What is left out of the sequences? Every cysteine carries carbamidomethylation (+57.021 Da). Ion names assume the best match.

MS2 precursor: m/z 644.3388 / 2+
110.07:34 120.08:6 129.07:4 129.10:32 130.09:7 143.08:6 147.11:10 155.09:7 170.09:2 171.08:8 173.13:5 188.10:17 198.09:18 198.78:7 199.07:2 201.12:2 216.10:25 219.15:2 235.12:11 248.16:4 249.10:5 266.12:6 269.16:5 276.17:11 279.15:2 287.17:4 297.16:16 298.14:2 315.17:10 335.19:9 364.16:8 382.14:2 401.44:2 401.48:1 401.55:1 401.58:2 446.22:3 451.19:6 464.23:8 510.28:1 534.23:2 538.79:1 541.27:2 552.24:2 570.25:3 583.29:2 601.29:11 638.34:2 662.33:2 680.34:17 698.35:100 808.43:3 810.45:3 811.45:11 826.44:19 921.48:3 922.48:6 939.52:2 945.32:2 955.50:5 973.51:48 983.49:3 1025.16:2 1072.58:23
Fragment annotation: 147.11 y1 +K; 248.16 y2 +T; 335.19 y3 +S; 464.23 y4 +E; 601.29 y5 +H; 698.35 y6 +P; 826.44 y7 +K; 973.51 y8 +F; 1072.58 y9 +V; 216.10 b2 +NT; 315.17 b3 +V; 129.10 y1-H2O; 130.09 y1-NH3; 446.22 y4-H2O; 583.29 y5-H2O; 680.34 y6-H2O; 808.43 y7-H2O; 955.50 y8-H2O; 198.09 b2-H2O; 199.07 b2-NH3; 297.16 b3-H2O; 298.14 b3-NH3; 188.10 a2; 287.17 a3; 173.13 int(TV-CO); 201.12 int(TV); 235.12 int(PH); 276.17 int(FK); 364.16 int(PHE); 451.19 int(PHES); 510.28 int(FKPH); 552.24 int(PHEST); 110.07 imm. H; 120.08 imm. F
Peptide matches:
* NTVFKPHESTK, 99%
Formula: C57H90N16O18
Calculated monoisotopic mass: 1286.6619 Da
Explained intensity: 82%
Bonds covered: 9 of 10
Protein match: Ig domain-containing protein (C4Q5U5)
Observed mass: 1286.663 Da

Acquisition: The sample is from Schistosoma mansoni. The sample: material: esophageal fragment; time: adult, 45 days after mouse infection. enzyme=trypsin.